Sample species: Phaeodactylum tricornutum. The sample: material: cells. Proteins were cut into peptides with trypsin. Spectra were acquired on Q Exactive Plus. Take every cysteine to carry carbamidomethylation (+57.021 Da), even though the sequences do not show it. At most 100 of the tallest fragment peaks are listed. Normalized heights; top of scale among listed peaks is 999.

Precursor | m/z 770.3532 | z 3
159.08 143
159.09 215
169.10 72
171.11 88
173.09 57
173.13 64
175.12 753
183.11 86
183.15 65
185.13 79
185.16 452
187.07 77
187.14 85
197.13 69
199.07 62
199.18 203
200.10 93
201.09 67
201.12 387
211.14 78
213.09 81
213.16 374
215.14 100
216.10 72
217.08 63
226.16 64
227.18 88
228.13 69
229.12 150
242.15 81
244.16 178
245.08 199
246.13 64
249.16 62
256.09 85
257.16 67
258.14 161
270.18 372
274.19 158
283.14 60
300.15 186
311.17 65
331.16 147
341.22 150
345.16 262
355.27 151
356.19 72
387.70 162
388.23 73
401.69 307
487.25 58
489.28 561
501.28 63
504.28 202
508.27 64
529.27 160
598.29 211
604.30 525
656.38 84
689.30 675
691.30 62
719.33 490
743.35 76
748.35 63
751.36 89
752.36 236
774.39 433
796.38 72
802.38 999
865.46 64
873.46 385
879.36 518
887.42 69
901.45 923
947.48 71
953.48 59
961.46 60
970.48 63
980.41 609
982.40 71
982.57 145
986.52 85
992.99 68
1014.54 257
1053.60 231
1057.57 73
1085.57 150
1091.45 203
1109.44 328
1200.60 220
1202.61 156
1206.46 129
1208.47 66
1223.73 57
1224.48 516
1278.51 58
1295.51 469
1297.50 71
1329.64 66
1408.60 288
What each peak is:
m/z 175.12: y1 +R
m/z 274.19: y2 +V
m/z 388.23: y3 +N
m/z 489.28: y4 +T
m/z 604.30: y5 +D
m/z 719.33: y6 +D
m/z 879.36: y7 +C
m/z 980.41: y8 +T
m/z 1109.44: y9 +E
m/z 1224.48: y10 +D
m/z 1295.51: y11 +A
m/z 1408.60: y12 +L
m/z 529.27: b5
m/z 689.30: b6 +C
m/z 345.16: b6++
m/z 802.38: b7 +I
m/z 401.69: b7++
m/z 901.45: b8 +V
m/z 1014.54: b9 +L
m/z 1085.57: b10 +A
m/z 1200.60: b11 +D
m/z 1329.64: b12 +E
m/z 257.16: y2-NH3
m/z 1091.45: y9-H2O
m/z 1206.46: y10-H2O
m/z 501.28: a5
m/z 774.39: a7
m/z 873.46: a8
m/z 159.08: int. AD-CO
m/z 173.13: int. TV-CO
m/z 183.11: int. TV-H2O
m/z 185.13: int. LA
m/z 185.16: int. IV-CO
m/z 187.07: int. AD
m/z 199.07: int. DT-H2O
m/z 201.12: int. TV
m/z 213.16: int. IV
m/z 216.10: int. TN
m/z 217.08: int. DT
m/z 245.08: int. DE
m/z 300.15: int. LAD
Peptide: GRDTVCIVLADETCDDTNVR
ID confidence: 99%
PTMs: only the fixed ones
Formula: C91H153N29O37S2
Theoretical neutral mass: 2308.0424 Da
Share of listed intensity explained: 68%
Cleavages seen: 15 of 19
From protein: Cell division cycle protein 48 (hCdc48, B5Y3R0)
Location: 62-81